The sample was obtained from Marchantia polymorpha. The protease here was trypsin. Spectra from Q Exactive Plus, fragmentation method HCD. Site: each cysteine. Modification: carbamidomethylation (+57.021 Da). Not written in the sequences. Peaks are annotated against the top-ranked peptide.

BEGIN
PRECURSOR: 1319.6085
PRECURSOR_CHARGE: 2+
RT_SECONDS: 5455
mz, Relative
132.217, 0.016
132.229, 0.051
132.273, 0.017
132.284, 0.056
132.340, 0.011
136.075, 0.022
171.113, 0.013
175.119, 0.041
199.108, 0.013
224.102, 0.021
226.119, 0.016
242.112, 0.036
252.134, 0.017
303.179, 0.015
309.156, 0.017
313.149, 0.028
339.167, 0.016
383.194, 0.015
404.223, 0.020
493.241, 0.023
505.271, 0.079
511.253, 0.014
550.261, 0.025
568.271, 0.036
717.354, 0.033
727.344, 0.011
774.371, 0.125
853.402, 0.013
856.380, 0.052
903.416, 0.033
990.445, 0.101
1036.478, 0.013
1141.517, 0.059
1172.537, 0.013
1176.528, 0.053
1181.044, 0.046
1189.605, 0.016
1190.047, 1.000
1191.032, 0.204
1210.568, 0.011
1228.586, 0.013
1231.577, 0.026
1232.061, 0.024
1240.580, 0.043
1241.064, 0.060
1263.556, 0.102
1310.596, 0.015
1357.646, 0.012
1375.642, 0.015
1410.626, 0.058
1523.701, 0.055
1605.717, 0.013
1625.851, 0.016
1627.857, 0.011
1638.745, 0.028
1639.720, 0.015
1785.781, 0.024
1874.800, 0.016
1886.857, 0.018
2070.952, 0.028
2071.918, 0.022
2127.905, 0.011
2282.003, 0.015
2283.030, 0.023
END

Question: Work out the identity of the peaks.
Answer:
171.113: TP-CO internal
175.119: y1
199.108: TP internal
242.112: b3-H2O
252.134: PPG internal
303.179: y2
309.156: PPGG internal
339.167: b4-H2O
404.223: y3
493.241: b6-H2O
505.271: y4
511.253: b6
550.261: b7-H2O
568.271: b7
717.354: y6
774.371: y7
853.402: b10
903.416: y8
990.445: y9
1141.517: y21 2+
1176.528: y10
1181.044: y22-H2O 2+
1190.047: y22 2+
1210.568: b13-H2O
1228.586: b13
1231.577: y23-H2O 2+
1232.061: y23-NH3 2+
1240.580: y23 2+
1263.556: y11
1310.596: precursor-H2O 2+
1357.646: b14-H2O
1375.642: b14
1410.626: y12
1523.701: y13
1638.745: y14
1785.781: y15
1886.857: y16
2070.952: y18
2282.003: y21

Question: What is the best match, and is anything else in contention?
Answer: {"GTTPPGGPSTFDLFSWSEGPDTTQR": "99%"}

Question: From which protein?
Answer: DUF4057 domain-containing protein (Mp_1g05870, A0AAF6ALY6), residues 14 to 38 (shared; other genes: 1).

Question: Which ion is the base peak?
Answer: That peak, m/z 1190.047, is y22 2+: the last 22 residues (PPGGPSTFDLFSWSEGPDTTQR), charge 2+.